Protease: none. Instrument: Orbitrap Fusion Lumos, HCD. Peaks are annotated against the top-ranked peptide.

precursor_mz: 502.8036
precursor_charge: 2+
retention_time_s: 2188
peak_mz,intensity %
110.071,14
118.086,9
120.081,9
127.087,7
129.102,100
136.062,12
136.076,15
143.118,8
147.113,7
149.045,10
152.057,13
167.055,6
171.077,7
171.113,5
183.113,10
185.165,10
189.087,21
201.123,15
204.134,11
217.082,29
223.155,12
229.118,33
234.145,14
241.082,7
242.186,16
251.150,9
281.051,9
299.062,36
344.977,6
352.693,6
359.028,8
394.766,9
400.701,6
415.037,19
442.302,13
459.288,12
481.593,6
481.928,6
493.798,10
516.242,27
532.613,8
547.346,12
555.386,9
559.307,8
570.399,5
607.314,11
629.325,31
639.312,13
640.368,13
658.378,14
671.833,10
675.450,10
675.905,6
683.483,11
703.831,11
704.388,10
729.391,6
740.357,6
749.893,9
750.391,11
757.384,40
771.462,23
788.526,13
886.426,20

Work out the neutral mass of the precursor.
1003.593 Da; that is (m/z − 1.00728) times 2.

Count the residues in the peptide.
9 residues in total.

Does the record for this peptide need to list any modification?
No.

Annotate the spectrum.
189.087: a2; 217.082: b2; 234.145: y2; 394.766: y7++; 442.302: internal LKTV; 459.288: y8++; 493.798: precursor-H2O++; 547.346: y5; 559.307: b5; 640.368: b6-H2O; 658.378: b6; 771.462: b7; 788.526: y7

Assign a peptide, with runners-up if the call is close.
SELKTVLKS 0.99

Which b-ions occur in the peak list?
b2, b5, b6 and b7.

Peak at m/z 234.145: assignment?
The peak at m/z 234.145 comes from y2, that is, the last 2 residues (KS), charge 1+.

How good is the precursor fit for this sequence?
The expected m/z is 502.8030, making the error +1.3 ppm.